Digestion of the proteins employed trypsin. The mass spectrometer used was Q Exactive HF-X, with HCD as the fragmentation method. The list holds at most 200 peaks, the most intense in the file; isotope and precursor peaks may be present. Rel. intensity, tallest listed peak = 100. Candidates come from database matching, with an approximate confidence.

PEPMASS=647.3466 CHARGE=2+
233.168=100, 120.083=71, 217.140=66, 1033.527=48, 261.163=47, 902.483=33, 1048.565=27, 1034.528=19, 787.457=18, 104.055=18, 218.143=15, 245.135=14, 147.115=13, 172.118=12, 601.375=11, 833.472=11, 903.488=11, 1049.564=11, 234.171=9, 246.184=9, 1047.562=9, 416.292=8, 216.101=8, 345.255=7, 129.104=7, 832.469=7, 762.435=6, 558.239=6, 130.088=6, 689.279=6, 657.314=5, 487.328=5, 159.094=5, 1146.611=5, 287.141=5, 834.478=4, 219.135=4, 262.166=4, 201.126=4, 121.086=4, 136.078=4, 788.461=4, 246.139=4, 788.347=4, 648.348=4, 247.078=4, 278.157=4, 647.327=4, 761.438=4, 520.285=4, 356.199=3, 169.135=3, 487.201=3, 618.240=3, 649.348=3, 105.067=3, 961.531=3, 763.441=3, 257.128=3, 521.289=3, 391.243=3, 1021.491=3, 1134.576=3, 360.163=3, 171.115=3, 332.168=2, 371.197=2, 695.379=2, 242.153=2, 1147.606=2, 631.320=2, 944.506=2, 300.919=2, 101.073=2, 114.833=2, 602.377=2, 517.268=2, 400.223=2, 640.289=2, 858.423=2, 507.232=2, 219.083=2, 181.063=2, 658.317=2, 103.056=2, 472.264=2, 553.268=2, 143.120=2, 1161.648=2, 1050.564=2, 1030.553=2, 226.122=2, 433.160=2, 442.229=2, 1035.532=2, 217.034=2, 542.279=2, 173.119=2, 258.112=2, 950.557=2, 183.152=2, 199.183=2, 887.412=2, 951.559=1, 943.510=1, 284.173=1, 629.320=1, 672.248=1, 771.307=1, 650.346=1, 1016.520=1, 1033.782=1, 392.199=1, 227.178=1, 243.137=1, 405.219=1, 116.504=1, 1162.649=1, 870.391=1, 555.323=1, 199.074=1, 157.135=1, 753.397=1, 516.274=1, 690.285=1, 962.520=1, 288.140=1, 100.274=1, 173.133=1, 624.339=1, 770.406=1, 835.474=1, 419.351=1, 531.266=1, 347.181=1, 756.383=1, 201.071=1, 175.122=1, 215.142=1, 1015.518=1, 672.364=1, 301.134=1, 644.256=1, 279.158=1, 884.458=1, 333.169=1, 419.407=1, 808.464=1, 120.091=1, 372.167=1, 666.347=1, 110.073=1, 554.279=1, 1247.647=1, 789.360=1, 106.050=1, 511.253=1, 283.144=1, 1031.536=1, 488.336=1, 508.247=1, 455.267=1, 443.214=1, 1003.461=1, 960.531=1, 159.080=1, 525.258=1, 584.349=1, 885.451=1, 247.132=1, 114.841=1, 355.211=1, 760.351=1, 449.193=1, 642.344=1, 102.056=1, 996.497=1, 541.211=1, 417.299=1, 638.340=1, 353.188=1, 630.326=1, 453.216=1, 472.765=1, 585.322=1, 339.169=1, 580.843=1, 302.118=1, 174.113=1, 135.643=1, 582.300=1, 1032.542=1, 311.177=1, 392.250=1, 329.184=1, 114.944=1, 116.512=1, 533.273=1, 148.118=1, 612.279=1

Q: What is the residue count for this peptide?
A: It has 11 residues.

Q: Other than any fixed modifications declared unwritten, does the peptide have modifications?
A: No, there is none to report.

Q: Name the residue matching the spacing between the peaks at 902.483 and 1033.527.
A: The interval measures 131.044 and matches methionine (M), residue mass 131.040.

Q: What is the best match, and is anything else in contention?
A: FLMDWNAAVVK
Confidence: 0.99

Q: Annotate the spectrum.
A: 104.055 imm. M, 120.083 imm. F, 121.086 imm. F isotope, 129.104 y1-H2O, 130.088 y1-NH3, 147.115 y1, 148.118 y1 isotope, 159.094 imm. W, 217.140 internal-LM-CO, 218.143 internal-LM-CO isotope, 219.083 internal-MD-CO, 233.168 a2, 234.171 a2 isotope, 242.153 internal-AAV, 245.135 internal-LM, 246.139 internal-LM isotope, 246.184 y2, 247.078 internal-MD, 257.128 internal-NAA, 261.163 b2, 262.166 b2 isotope, 301.134 internal-WN, 302.118 internal-DW, 345.255 y3, 356.199 internal-NAAV, 360.163 internal-LMD, 416.292 y4, 433.160 internal-MDW, 487.201 internal-DWNA, 487.328 y5, 488.336 y5 isotope, 507.232 b4, 517.268 y9++, 584.349 y6-NH3, 601.375 y6, 602.377 y6 isotope, 638.340 precursor-H2O++, 787.457 y7, 788.461 y7 isotope, 885.451 y8-NH3, 902.483 y8, 903.488 y8 isotope, 1015.518 y9-H2O, 1016.520 y9-H2O isotope, 1033.527 y9, 1034.528 y9 isotope, 1035.532 y9 2nd isotope, 1146.611 y10, 1147.606 y10 isotope
Likely co-fragmented peptide: LGEGPQIIIYDASMVAHK (3+), giving 171.115 b2, 284.173 y2, 355.211 y3, 582.300 b6, 585.322 y5, 695.379 b7, 808.464 b8, 858.423 y8, 1021.491 y9, 1134.576 y10